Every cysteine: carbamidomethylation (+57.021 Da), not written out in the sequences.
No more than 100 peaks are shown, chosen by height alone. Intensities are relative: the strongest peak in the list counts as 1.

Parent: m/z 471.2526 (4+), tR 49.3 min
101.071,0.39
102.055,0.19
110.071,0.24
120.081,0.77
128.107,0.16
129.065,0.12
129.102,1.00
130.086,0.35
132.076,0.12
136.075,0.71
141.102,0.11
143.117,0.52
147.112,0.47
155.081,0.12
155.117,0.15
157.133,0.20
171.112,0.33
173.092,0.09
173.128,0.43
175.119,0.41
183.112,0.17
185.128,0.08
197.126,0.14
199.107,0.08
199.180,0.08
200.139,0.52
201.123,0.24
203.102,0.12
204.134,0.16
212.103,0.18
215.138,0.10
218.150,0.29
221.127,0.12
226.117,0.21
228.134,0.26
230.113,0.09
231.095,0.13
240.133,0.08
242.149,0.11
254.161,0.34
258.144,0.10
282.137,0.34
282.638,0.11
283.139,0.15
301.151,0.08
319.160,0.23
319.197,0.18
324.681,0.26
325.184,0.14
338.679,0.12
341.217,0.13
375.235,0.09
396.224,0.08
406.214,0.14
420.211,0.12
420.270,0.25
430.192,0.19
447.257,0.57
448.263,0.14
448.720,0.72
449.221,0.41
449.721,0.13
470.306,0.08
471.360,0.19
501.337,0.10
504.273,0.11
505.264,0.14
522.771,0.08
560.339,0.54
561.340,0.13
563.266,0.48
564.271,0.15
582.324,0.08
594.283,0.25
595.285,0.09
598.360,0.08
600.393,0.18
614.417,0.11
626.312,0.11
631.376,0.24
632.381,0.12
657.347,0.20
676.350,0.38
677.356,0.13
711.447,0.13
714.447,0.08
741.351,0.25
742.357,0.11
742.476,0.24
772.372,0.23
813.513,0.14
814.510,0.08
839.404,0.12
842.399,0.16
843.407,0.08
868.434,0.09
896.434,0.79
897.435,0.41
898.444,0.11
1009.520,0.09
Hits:
1. RPHGDIYGINQALGATAK (confidence 99%)
Chemical formula: C82H132N26O25; Matched intensity: 54%; Species: Homo sapiens; Measured neutral mass: 1880.981 Da; Order taken from the database: R1-P2, H3-D5, N10-Q11, G14-A15
Peak identities: 101.071: Q immonium, 110.071: H immonium, 129.102: y1-18, 130.086: y1-17, 136.075: Y immonium, 147.112: y1, 200.139: y2-18, 201.123: y2-17, 212.103: int(GAT-18), 218.150: y2, 230.113: int(GAT), 242.149: int(ALG), 254.161: b2, 282.137: b5^2, 282.638: b5^2 iso1, 301.151: int(GATA), 319.197: y3, 338.679: b6^2, 420.211: b7^2, 447.257: y5, 448.263: y5 iso1, 448.720: b8^2, 449.221: b8^2 iso1, 449.721: b8^2 iso2, 505.264: b9^2, 560.339: y6, 561.340: y6 iso1, 563.266: b5, 564.271: b5 iso1, 626.312: b11^2, 631.376: y7, 632.381: y7 iso1, 676.350: b6, 677.356: b6 iso1, 839.404: b7, 868.434: a8, 896.434: b8, 897.435: b8 iso1, 898.444: b8 iso2, 1009.520: b9

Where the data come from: Source organism: Homo sapiens. Recorded for this sample: material: peripheral blood mononuclear cells; treatment: inflammatory stimulation plus dexamethasone; extract: cytoplasmic proteins. The peptides result from digestion with trypsin. Which fragmentation method? HCD.